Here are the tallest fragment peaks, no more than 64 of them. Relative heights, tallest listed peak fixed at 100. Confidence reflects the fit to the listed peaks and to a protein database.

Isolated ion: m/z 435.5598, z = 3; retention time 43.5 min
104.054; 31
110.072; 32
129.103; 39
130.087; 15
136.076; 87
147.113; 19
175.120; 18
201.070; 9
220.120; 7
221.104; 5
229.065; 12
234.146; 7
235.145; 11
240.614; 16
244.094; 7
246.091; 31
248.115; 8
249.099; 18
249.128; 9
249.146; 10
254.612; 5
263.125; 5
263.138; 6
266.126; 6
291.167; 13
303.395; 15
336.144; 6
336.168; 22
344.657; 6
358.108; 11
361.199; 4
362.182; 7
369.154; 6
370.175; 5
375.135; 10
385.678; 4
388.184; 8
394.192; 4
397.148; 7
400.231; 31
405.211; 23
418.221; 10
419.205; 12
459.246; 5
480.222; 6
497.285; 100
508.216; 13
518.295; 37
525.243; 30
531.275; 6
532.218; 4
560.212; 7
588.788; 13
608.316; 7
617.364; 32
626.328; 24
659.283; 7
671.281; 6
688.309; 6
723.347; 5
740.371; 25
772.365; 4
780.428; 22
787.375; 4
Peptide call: KDGSHYVINGSK
Certainty: almost certain
Mods: none
Cleavages seen: 10 of 11
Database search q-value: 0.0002
Order not fixed by the main ion series: G3-S4
Interpreted peaks: 110.072 is Imm-H, 129.103 is y1-H2O, 130.087 is y1-NH3, 136.076 is Imm-Y, 147.113 is y1, 234.146 is y2, 235.145 is int(YV-CO), 254.612 is b5-NH3++, 263.125 is b5++, 263.138 is int(YV), 291.167 is y3, 336.144 is b6-NH3++, 344.657 is b6++, 370.175 is b4-H2O, 385.678 is b7-NH3++, 388.184 is b4, 394.192 is b7++, 397.148 is int(DGSH), 405.211 is y4, 459.246 is y8++, 508.216 is b5-NH3, 518.295 is y5, 525.243 is b5, 531.275 is y10++, 588.788 is y11++, 617.364 is y6, 671.281 is b6-NH3, 688.309 is b6, 780.428 is y7, 787.375 is b7

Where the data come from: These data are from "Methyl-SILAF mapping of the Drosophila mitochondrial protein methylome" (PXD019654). Sample organism: Drosophila melanogaster. enzyme=trypsin. The experiment used HCD for fragmentation.